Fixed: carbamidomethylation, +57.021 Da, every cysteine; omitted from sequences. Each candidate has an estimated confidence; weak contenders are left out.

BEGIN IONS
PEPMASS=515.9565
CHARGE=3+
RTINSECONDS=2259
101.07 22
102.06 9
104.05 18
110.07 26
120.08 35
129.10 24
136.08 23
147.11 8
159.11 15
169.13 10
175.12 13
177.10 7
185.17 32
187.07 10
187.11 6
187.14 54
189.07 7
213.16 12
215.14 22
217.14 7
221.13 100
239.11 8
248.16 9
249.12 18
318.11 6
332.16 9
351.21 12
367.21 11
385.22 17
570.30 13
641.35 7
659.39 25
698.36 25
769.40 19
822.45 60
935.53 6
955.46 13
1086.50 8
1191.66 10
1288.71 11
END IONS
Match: SVAPSNVGAGYVLRR, probable, 90%
Mods: none
Elemental formula: C67H112N22O20
Precursor error: +3.5 ppm
Bond coverage: 4 of 14
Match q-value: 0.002
Protein: Alanine--tRNA ligase (alaS, A0A0B7GYM9)
Position in protein: 299-313
Labelled peaks:
immonium Y: 136.08
a2: 159.11
y1: 175.12
b2: 187.11
y11: 1191.66
y12: 1288.71
Likely also present: TFTLMGEAGAGQHTK/3 at m/z 516.92, with y1 147.11, y2 248.16, b2 249.12, y3 385.22, y5 570.30, y7 698.36, y8 769.40, y10 955.46, y11 1086.50

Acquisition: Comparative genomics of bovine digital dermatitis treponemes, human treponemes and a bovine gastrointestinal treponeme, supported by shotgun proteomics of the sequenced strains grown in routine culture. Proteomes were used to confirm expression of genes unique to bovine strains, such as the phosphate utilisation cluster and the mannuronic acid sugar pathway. Conditions of this sample: material: cell pellet. The protease here was trypsin. Instrument of acquisition: Q Exactive.